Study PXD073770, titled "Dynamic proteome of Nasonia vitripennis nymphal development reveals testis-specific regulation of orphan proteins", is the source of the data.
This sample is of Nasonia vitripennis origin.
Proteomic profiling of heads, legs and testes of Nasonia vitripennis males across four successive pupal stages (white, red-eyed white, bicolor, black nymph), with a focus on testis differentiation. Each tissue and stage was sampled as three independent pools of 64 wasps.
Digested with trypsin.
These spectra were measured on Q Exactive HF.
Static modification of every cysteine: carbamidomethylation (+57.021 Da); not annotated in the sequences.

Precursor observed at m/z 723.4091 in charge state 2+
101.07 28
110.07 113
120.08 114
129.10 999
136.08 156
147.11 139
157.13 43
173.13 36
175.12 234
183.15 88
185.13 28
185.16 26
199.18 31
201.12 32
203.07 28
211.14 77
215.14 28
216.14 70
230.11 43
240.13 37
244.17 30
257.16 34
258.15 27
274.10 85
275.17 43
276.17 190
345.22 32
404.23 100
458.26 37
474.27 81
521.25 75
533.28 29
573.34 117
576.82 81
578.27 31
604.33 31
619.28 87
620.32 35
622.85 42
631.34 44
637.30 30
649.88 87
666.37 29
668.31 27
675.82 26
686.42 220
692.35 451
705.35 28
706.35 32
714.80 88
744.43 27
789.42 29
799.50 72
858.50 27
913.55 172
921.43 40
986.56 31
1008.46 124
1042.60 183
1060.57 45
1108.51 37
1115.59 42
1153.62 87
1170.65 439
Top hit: FKQENILVEAVR - near certain
Modifications: none
Mass error: -0.1 ppm
Cleavages seen: 10 of 11
Peak assignments: 175.12 -> y1; 345.22 -> y3; 474.27 -> y4; 573.34 -> y5; 686.42 -> y6; 799.50 -> y7; 913.55 -> y8; 1042.60 -> y9; 1170.65 -> y10; 649.88 -> y11^2+; 276.17 -> b2; 404.23 -> b3; 533.28 -> b4; 257.16 -> y2-NH3; 1153.62 -> y10-NH3; 576.82 -> y10-H2O^2+; 101.07 -> imm Q; 120.08 -> imm F
Looks chimeric with: LSKEELINELQK/2 at m/z 722.41, with 147.11 -> y1; 201.12 -> b2; 275.17 -> y2; 458.26 -> b4; 631.34 -> y5; 744.43 -> y6; 986.56 -> y8; 1115.59 -> y9